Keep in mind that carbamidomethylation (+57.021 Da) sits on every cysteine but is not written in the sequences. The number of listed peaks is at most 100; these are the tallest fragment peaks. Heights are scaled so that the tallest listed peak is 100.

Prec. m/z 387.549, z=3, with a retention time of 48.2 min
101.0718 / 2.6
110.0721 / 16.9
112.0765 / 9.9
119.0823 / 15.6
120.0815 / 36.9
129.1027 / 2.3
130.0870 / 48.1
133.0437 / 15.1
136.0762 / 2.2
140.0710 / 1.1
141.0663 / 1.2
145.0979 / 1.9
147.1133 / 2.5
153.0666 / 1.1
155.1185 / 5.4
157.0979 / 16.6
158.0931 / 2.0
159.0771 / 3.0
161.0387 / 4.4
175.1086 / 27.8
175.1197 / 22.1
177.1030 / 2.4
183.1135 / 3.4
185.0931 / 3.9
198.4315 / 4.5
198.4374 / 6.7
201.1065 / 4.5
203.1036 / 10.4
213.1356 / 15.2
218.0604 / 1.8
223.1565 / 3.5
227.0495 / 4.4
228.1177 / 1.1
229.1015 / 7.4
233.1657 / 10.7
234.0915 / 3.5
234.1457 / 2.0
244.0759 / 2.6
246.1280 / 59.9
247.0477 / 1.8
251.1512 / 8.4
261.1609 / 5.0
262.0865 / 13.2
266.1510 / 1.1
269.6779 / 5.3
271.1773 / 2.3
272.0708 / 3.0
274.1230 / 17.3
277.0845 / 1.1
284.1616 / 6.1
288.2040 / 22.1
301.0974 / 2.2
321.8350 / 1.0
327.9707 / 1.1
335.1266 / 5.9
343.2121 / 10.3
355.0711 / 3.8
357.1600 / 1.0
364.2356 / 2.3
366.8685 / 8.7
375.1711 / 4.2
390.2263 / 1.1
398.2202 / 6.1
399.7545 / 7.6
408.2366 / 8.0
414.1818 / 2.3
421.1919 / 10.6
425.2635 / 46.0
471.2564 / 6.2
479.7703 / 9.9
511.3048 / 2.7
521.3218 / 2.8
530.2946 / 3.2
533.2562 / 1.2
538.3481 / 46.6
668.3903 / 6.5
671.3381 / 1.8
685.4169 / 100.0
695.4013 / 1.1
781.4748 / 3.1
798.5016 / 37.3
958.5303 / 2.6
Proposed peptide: TTCLFLHLR
Confidence: 0.99
Source protein: Zinc finger protein 8 (ZNF8, P17098) | Position in protein: 381-389 | Organism: Homo sapiens | Order not fixed by the main ion series: none
What each peak is:
110.0721	Imm-H
120.0815	Imm-F
133.0437	Imm-C(cam)
158.0931	y1-NH3
175.1086	a2
175.1197	y1
185.0931	b2-H2O
203.1036	b2
213.1356	y3^2
223.1565	int(LH-CO)
234.0915	int(TC-CO)
244.0759	int(TC-H2O)
246.1280	int(CL-CO)
251.1512	int(LH)
261.1609	y4-NH3^2
262.0865	int(TC)
269.6779	y4^2
271.1773	y2-NH3
274.1230	int(CL)
288.2040	y2
343.2121	y5^2
357.1600	int(TCL-H2O)
364.2356	int(LHL)
375.1711	int(TCL)
398.2202	int(FLH)
399.7545	y6^2
408.2366	y3-NH3
421.1919	int(CLF)
425.2635	y3
471.2564	y7-NH3^2
479.7703	y7^2
511.3048	int(LFLH)
521.3218	y4-NH3
530.2946	y8^2
538.3481	y4
668.3903	y5-NH3
685.4169	y5
781.4748	y6-NH3
798.5016	y6
958.5303	y7

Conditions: The sample material stems from Homo sapiens. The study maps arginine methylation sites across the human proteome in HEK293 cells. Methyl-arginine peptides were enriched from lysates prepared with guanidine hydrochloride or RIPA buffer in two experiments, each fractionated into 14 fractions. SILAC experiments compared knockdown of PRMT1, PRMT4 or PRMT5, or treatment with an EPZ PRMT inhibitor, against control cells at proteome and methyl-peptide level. Recorded for this sample: strain: HEK293; material: cells; fraction: 12. Digest: trypsin. The method of fragmentation was HCD.